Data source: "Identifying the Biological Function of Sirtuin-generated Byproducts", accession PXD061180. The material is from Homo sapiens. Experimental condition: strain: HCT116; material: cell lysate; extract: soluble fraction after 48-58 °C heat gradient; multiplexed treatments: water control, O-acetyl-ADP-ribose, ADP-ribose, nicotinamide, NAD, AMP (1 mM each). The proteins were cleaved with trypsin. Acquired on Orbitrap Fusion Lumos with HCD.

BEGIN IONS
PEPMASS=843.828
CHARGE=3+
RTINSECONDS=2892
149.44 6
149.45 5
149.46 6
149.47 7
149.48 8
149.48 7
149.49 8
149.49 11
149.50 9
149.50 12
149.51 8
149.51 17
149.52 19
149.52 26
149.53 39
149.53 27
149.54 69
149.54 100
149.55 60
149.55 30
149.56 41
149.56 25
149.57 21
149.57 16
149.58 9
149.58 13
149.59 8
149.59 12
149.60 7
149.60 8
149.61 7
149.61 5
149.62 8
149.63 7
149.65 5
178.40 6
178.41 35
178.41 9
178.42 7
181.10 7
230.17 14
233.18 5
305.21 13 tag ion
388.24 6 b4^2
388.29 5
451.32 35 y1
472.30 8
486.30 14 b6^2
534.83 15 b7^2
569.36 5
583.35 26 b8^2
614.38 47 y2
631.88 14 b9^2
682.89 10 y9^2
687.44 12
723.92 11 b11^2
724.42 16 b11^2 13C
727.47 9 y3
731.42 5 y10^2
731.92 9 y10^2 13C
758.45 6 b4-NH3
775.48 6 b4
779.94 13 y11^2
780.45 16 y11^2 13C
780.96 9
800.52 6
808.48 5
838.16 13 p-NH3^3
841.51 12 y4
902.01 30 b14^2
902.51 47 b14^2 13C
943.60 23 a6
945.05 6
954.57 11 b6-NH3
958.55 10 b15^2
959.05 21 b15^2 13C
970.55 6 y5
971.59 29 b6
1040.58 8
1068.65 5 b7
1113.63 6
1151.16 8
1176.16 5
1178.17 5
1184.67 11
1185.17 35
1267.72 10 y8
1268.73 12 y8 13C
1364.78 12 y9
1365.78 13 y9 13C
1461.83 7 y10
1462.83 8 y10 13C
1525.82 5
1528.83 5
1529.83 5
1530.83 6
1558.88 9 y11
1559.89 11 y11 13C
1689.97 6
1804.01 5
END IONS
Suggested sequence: (+304.21)-SVQRPVPPPPSLENIYK(+304.21)
Probability correct: 0.99
Modifications: a TMTpro tag on the N-terminus and a TMTpro tag on K17; Intensity explained: 38%; Bonds covered: 11 of 16; Protein: Uracil-DNA glycosylase (UNG, P13051); Protein's organism: Homo sapiens; Peptide ends: one end was not made by the enzyme